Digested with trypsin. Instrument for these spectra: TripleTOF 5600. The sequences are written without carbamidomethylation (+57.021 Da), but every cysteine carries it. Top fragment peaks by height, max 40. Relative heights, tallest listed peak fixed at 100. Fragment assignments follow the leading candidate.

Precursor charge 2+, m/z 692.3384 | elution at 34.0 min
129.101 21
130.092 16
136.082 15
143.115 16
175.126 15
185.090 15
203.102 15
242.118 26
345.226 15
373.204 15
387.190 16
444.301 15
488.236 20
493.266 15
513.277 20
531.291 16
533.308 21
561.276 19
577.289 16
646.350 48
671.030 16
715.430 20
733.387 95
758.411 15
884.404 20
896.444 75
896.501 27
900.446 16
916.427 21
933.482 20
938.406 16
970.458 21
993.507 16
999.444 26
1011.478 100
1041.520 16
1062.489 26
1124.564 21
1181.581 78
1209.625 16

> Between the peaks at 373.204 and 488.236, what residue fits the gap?
That is a gap of 115.032, so it matches aspartate (D) (residue mass 115.027).

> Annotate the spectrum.
  185.090 b2-18
  203.102 b2
  242.118 b3-18
  345.226 y3
  373.204 b4
  387.190 internal TGLD
  444.301 y4
  488.236 b5
  646.350 y6
  733.387 y7
  896.444 y8
  1011.478 y9
  1124.564 y10
  1181.581 y11

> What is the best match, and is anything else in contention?
* TTGLDYSSDVVAR [confident]

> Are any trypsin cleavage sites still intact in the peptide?
No site was missed.

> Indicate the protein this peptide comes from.
Lysozyme g (Q8JFR1), residues 164 to 176.

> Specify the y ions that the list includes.
y3, y4, y6, y7, y8, y9, y10 and y11.

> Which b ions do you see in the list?
b2, b4 and b5.